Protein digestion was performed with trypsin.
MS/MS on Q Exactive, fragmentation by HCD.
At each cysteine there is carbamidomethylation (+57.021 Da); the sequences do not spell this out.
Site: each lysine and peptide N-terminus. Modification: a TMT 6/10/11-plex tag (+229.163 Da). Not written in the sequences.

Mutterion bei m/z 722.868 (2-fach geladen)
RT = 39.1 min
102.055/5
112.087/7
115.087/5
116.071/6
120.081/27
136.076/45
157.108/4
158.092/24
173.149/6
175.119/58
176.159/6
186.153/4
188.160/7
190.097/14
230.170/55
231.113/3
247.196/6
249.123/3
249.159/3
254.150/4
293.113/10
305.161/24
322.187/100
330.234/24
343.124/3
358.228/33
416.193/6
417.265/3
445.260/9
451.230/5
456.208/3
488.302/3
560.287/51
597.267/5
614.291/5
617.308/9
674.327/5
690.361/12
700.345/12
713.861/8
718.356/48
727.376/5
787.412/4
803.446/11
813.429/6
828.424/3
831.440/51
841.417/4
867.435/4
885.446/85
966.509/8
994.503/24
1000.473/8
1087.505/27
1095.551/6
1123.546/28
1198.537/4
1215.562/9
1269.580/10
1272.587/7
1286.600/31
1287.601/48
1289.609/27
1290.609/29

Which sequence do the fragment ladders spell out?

A neutral mass of 1443.721 Da follows from the precursor at m/z 722.868 with charge 2+.

y-ion ladder, read starting at the C-terminus, from H2O plus a proton (19.018):
y1 175.119: +156.101 = R
y2 322.187: +147.068 = F
y3 451.230: +129.043 = E
y4 614.291: +163.061 = Y
y5 727.376: +113.085 = L/I
y6 828.424: +101.048 = T
y7 885.446: +57.022 = G
y8 1000.473: +115.027 = D
y9 1087.505: +87.032 = S
MH+ minus the last y ion: 357.22 = Q with the terminal +229.16

Stepping through the b ions from the N-terminus, beginning from a proton (1.007):
b1 358.228: +357.221 = Q with the terminal +229.16
b2 445.260: +87.032 = S
b3 560.287: +115.027 = D
b4 617.308: +57.021 = G
b5 718.356: +101.048 = T
b6 831.440: +113.084 = L/I
b7 994.503: +163.063 = Y
b8 1123.546: +129.043 = E
Difference between MH+ less water and the last b ion: 303.17 = perhaps F + R (order unknown)

The peptide that matches is QSDGTLYEFR, with a calculated mass of 1443.720 Da. Caveat: nothing in these steps tells L from I.

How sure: 99%
Fragment annotation:
322.187 → y2
885.446 → y7
175.119 → y1
230.170 → cleaved tag
831.440 → b6
560.287 → b3
718.356 → b5
136.076 → immonium Y
358.228 → b1
1123.546 → b8
120.081 → immonium F
1087.505 → y9
158.092 → y1-NH3
305.161 → y2-NH3
330.234 → a1
994.503 → b7
700.345 → b5-H2O
690.361 → a5
803.446 → a6
293.113 → int(YE)
617.308 → b4
445.260 → b2
1000.473 → y8
966.509 → a7
713.861 → precursor-H2O++
112.087 → immonium R-NH3
813.429 → b6-H2O
1095.551 → a8
727.376 → y5
614.291 → y4
451.230 → y3
597.267 → y4-NH3
102.055 → immonium E
867.435 → y7-H2O
157.108 → y1-H2O
417.265 → a2
828.424 → y6